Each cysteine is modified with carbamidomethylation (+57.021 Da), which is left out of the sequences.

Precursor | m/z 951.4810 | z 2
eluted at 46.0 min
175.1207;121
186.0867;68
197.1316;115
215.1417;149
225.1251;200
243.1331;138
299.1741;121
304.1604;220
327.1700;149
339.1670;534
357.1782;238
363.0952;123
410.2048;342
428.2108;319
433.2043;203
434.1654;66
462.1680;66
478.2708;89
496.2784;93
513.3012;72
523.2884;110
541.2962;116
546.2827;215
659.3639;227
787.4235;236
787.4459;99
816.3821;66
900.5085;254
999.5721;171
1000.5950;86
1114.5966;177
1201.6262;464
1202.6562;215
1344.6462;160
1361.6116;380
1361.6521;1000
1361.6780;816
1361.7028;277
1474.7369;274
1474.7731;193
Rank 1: ELNAICSDVLQLIEER
Probability: 99%
Modified residues: only the fixed ones | Chemical formula: C80H136N22O29S | Bonds covered: 14 of 15
What each peak is: 175.12 -> y1, 304.16 -> y2, 433.20 -> y3, 546.28 -> y4, 659.36 -> y5, 787.42 -> y6, 900.51 -> y7, 999.57 -> y8, 1114.60 -> y9, 1201.63 -> y10, 1361.68 -> y11, 1474.77 -> y12, 243.13 -> b2, 357.18 -> b3, 428.21 -> b4, 541.30 -> b5, 1344.65 -> y11-NH3, 225.13 -> b2-H2O, 339.17 -> b3-H2O, 410.20 -> b4-H2O, 523.29 -> b5-H2O, 215.14 -> a2, 513.30 -> a5, 186.09 -> internal NA, 363.10 -> internal CSD

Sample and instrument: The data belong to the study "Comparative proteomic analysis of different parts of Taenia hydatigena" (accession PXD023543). Sample origin: Taenia hydatigena. Proteins were proteolysed with trypsin. The instrument was TripleTOF 5600.